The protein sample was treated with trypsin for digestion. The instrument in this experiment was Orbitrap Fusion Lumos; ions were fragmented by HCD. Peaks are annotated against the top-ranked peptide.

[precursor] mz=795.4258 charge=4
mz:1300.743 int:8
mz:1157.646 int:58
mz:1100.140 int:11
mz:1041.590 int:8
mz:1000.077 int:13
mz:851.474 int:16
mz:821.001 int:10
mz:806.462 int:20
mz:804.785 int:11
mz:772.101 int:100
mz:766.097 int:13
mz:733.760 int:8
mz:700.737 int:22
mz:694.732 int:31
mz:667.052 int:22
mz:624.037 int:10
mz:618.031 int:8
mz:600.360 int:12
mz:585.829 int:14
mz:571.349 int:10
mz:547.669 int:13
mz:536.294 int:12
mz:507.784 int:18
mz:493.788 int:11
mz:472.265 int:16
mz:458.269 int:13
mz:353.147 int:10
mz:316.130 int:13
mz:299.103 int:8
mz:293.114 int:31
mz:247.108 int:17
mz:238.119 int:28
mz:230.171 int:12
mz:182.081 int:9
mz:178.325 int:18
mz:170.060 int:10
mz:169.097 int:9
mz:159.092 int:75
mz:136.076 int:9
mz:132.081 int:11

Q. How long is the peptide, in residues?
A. Residues: 25.

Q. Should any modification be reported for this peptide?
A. Yes, list a TMT 6/10/11-plex tag on K3 and a TMT 6/10/11-plex tag on K11.

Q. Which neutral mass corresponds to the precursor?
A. It is 3177.674 Da, since (m/z − 1.00728) × 4 gives that value.

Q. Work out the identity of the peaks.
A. 182.081 is y1+; 806.462 is b5+; 472.265 is b6++; 507.784 is b7++; 536.294 is b8++; 585.829 is b9++; 821.001 is b11++; 547.669 is b11+++; 571.349 is b12+++; 600.360 is b13+++; 624.037 is b14+++; 1000.077 is b15++; 667.052 is b15+++; 700.737 is b16+++; 1100.140 is b17++; 733.760 is b17+++; 1157.646 is b18++; 772.101 is b18+++; 293.114 is y2-H2O+; 1041.590 is b16-H2O++; 169.097 is internal-PA; 316.130 is internal-WE; 136.076 is imm Y; 159.092 is imm W; 230.171 is tag ion

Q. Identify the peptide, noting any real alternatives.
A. YLK[TMT6plex]GDHAGVLK[TMT6plex]ASAETVDPASLWEY
Posterior probability: 99%

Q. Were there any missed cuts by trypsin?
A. Missed cleavage count: 2; located after K3 and K11.

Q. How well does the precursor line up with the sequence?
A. The calculated m/z comes out at 795.4261, for an error of -0.4 ppm.

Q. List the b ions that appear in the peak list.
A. b5, b6, b7, b8, b9, b11, b12, b13, b14, b15, b16, b17 and b18.